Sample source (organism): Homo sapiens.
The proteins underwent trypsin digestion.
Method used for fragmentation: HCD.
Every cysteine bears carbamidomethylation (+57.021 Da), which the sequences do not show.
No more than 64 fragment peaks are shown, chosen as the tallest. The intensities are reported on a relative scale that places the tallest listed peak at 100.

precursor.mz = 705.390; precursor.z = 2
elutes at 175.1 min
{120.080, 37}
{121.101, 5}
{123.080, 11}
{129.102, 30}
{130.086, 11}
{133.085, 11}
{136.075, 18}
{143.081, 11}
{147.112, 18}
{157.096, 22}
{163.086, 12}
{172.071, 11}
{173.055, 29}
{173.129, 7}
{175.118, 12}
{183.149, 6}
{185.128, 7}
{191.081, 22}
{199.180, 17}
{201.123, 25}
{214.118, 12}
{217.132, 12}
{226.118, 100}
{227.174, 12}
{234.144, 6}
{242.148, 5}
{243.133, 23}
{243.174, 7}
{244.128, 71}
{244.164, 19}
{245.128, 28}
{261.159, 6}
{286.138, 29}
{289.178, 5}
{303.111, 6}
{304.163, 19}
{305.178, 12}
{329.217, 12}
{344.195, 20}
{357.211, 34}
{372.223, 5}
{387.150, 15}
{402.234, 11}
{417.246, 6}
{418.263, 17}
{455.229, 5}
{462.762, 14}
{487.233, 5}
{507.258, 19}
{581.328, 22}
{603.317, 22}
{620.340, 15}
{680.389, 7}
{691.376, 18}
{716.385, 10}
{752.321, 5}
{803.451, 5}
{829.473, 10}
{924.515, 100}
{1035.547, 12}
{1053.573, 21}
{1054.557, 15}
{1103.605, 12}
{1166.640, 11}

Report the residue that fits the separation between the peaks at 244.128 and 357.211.
The separation is 113.083, consistent with leucine or isoleucine (L/I) at residue mass 113.084.

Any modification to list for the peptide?
Yes: carbamylation on the N-terminus.

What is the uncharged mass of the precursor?
A neutral mass of 1408.765 Da follows from (m/z − 1.00728) × 2.

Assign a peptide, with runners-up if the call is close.
[Carbamyl]-SLLEPFVYLASK (prob. 0.90)

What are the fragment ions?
[(120.08, "Imm-F"), (129.10, "y1-H2O"), (130.09, "y1-NH3"), (136.08, "Imm-Y"), (147.11, "y1"), (185.13, "internal LA"), (199.18, "internal LL-CO"), (217.13, "internal PF-CO"), (226.12, "b2-H2O"), (227.17, "internal LL"), (234.14, "y2"), (243.13, "internal LE"), (244.13, "b2"), (245.13, "internal PF"), (305.18, "y3"), (329.22, "a3"), (344.20, "internal PFV"), (357.21, "b3"), (418.26, "y4"), (462.76, "y8++"), (507.26, "internal PFVY"), (581.33, "y5"), (620.34, "internal PFVYL"), (680.39, "y6"), (691.38, "internal PFVYLA"), (924.52, "y8"), (1035.55, "y9-H2O"), (1166.64, "y10")]

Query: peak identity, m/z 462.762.
The peak at m/z 462.762 is assigned to y8++, which represents the last 8 residues (PFVYLASK), charge 2+.

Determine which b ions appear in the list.
b2 and b3.

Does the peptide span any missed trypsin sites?
No missed cleavages.

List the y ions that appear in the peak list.
y1, y2, y3, y4, y5, y6, y8 and y10.